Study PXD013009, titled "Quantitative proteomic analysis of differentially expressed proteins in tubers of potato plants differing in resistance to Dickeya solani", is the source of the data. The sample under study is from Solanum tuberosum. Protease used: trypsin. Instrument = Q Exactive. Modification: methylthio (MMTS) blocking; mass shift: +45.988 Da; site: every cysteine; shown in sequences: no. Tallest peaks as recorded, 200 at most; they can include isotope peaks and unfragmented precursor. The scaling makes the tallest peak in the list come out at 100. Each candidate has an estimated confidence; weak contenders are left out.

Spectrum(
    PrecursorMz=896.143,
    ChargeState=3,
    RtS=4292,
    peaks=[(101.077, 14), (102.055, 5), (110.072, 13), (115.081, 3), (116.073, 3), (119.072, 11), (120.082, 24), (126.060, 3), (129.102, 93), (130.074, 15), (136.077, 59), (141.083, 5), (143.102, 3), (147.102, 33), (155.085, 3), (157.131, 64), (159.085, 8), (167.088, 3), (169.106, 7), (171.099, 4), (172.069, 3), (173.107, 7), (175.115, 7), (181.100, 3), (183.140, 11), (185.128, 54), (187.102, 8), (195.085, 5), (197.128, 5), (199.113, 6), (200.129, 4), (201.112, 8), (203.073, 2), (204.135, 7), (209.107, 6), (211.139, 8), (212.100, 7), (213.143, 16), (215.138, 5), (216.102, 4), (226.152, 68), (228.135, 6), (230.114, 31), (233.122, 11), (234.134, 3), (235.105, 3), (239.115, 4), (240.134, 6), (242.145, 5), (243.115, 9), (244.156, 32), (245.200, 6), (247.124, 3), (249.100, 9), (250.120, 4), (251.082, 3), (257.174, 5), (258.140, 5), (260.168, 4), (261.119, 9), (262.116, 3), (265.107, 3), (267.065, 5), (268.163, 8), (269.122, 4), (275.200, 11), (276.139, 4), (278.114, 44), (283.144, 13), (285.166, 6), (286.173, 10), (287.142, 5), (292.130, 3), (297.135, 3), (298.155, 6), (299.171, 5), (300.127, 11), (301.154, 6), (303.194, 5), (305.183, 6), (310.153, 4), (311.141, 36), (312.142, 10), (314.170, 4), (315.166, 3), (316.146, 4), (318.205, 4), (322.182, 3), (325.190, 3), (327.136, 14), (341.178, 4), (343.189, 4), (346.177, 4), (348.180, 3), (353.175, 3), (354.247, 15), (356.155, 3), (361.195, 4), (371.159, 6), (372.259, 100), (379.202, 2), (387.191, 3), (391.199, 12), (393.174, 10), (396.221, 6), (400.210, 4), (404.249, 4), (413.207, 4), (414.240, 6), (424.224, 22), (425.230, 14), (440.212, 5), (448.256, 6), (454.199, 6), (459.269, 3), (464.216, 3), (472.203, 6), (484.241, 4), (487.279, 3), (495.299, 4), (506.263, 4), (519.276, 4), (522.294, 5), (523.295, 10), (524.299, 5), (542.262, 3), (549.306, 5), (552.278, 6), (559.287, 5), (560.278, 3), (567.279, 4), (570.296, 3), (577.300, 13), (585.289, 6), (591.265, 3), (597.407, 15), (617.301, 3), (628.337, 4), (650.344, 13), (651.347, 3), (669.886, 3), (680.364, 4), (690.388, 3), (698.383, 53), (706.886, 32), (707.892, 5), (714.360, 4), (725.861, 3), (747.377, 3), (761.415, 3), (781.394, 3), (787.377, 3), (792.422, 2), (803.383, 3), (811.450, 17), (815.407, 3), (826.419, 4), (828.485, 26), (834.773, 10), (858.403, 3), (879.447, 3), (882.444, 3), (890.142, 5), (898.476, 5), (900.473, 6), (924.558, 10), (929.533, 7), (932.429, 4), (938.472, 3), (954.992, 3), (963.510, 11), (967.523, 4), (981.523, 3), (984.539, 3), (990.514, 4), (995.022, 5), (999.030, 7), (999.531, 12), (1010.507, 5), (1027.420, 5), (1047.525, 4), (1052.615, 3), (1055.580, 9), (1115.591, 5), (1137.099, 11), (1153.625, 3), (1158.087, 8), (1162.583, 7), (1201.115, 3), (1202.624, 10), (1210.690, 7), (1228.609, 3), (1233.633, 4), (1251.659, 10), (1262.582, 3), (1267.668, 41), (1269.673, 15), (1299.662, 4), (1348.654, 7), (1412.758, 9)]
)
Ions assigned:
y3 372.259
y4 487.279
y6 698.383
y8 924.558
y9 1052.615
y11 1210.690
y12++ 669.886
y17++ 963.510
y18++ 999.030
y19++ 1055.580
y20++ 1137.099
y21++ 1201.115
y22++ 1251.659
y22+++ 834.773
b2 185.128
b3 286.173
b4 414.240
b5 577.300
b6 690.388
b7 761.415
b8 898.476
b9 999.531
b10 1162.583
b11 1233.633
b12 1348.654
b17++ 938.472
b18++ 995.022
b21++ 1158.087
y1-H2O 129.102
y6-H2O 680.364
y6-NH3++ 341.178
y17-NH3++ 954.992
y18-NH3++ 990.514
y23-NH3++ 1299.662
b3-H2O 268.163
b4-H2O 396.221
b5-H2O 559.287
b5-NH3 560.278
b9-H2O 981.523
a2 157.131
a5 549.306
precursor-H2O+++ 890.142
int DKG 301.154
int AHT 310.153
int ADK 315.166
int LPN 325.190
int TQY 393.174
int LPND 440.212
int ITQY 506.263
int PNDPK 552.278
imm H 110.072
imm Y 136.077
Proposed sequence: AITQYIAHTYADKGTQLLPNDPKK
Certainty: very strong, 99%
Modified residues: none | Chemical formula: C121H192N32O37 | Intensity explained: 38% | Observed mass: 2685.407 Da | Order not fixed by the main ion series: A1-I2, G14-T15, P19-N20, P22-K24